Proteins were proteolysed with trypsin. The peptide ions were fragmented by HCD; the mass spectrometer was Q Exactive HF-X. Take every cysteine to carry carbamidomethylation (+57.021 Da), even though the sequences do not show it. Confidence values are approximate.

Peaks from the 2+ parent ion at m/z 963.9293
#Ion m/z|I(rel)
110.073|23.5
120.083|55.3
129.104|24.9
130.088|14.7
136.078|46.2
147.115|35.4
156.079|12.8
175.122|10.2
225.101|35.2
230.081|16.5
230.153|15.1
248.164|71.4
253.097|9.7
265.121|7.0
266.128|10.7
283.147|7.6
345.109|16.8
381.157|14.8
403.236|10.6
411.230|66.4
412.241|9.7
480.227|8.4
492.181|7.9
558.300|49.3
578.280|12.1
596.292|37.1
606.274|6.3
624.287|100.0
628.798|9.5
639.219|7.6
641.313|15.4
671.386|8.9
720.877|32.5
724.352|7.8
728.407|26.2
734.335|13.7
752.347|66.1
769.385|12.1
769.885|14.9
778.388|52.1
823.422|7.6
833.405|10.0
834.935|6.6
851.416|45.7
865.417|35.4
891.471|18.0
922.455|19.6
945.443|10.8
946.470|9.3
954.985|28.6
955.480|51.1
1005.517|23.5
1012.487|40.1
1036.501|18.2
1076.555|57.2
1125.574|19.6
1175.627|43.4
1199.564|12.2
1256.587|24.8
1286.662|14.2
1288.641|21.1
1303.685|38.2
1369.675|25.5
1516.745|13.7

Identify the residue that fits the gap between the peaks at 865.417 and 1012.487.
With a residue mass of 147.068, phenylalanine (F) matches the gap of 147.070.

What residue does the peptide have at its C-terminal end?
R = arginine.

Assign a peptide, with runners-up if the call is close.
NDDFM[Oxidation]YLFSPYDVER
Match confidence: firm

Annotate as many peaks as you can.
120.083 (immonium F); 136.078 (immonium Y); 175.122 (y1); 230.081 (b2); 345.109 (b3); 403.236 (y3); 492.181 (b4); 639.219 (b5); 778.388 (y6); 865.417 (y7); 1012.487 (y8); 1125.574 (y9); 1288.641 (y10)